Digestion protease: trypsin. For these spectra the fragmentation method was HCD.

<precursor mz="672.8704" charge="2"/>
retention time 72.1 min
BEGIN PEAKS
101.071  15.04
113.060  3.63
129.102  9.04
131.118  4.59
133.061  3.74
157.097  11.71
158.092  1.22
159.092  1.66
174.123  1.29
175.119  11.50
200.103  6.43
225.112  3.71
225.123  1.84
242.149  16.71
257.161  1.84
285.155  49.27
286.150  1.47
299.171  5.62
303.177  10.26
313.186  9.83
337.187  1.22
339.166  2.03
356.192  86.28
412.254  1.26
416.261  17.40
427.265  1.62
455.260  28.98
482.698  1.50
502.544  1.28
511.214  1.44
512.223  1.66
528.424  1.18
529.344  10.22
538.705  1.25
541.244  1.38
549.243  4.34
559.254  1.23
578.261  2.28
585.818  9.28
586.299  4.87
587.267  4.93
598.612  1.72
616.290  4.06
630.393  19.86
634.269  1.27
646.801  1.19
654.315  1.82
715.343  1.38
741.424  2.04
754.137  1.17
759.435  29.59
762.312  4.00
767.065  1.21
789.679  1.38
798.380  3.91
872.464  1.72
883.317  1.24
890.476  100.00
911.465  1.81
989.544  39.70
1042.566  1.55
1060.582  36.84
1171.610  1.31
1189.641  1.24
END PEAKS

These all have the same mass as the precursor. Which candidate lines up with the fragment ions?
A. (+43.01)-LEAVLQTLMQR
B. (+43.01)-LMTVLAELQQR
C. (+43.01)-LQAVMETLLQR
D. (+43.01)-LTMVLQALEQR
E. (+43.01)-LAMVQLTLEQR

Choice C ((+43.01)-LQAVMETLLQR).

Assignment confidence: confident
Ion assignments: 101.071 = Imm-Q | 129.102 = a1 | 157.097 = b1 | 158.092 = y1-NH3 | 175.119 = y1 | 200.103 = internal QA | 242.149 = internal LQ | 257.161 = a2 | 285.155 = b2 | 286.150 = y2-NH3 | 299.171 = internal QAV | 303.177 = y2 | 339.166 = b3-NH3 | 356.192 = b3 | 416.261 = y3 | 427.265 = a4 | 455.260 = b4 | 529.344 = y4 | 585.818 = y10-H2O++ | 586.299 = b5 | 630.393 = y5 | 715.343 = b6 | 741.424 = y6-H2O | 759.435 = y6 | 798.380 = b7-H2O | 872.464 = y7-H2O | 890.476 = y7 | 911.465 = b8-H2O | 989.544 = y8 | 1042.566 = b9 | 1060.582 = y9 | 1171.610 = y10-NH3